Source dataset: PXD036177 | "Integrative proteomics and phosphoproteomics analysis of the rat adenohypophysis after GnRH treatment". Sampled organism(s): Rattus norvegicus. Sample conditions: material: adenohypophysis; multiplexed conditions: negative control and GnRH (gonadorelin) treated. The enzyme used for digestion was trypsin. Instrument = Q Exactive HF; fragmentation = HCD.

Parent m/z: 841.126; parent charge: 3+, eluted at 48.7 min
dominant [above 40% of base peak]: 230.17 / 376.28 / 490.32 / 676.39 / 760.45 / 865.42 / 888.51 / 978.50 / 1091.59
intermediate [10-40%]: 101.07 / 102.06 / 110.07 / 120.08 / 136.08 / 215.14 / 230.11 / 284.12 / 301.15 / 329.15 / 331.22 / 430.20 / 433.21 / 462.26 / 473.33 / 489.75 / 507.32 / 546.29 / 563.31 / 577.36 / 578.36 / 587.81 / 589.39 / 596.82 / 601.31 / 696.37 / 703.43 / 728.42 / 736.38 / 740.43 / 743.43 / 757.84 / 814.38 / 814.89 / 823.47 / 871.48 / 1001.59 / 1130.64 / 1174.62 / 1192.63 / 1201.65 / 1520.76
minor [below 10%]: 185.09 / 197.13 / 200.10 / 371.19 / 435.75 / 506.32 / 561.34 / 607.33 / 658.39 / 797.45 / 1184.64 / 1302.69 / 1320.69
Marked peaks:
376.28 → y1
490.32 → y2
589.39 → y3
703.43 → y4
760.45 → y5
888.51 → y6
1001.59 → y7
1130.64 → y8
607.33 → b3
736.38 → b4
865.42 → b5
978.50 → b6
1091.59 → b7
1192.63 → b8
1320.69 → b9
1520.76 → b11
743.43 → y5-NH3
871.48 → y6-NH3
1184.64 → y9-NH3
1174.62 → b8-H2O
1302.69 → b9-H2O
197.13 → int. LT-H2O
200.10 → int. QA
215.14 → int. LT
230.11 → int. TQ
301.15 → int. TQA
329.15 → int. QAE
371.19 → int. EIQ
430.20 → int. TQAE
101.07 → Imm-Q
102.06 → Imm-E
136.08 → Imm-Y
230.17 → tag ion
Leading candidate: [TMT6plex]-DVYEELLTQAEIQGNVNK[TMT6plex]
Certainty: 0.99
Modified residues: a TMT 6/10/11-plex tag on the N-terminus and a TMT 6/10/11-plex tag on K18
Elemental formula: C105[13C]8H183N25[15N]2O37
Intensity explained: 63%
Bond coverage: 15 of 17
Source protein: IQ motif containing GTPase activating protein 1 (Iqgap1, A0A8I6AJK7)
Residues: 404-421
Species: Rattus norvegicus
Precursor neutral mass: 2520.356 Da
Residues whose order the peaks leave open: D1-Y3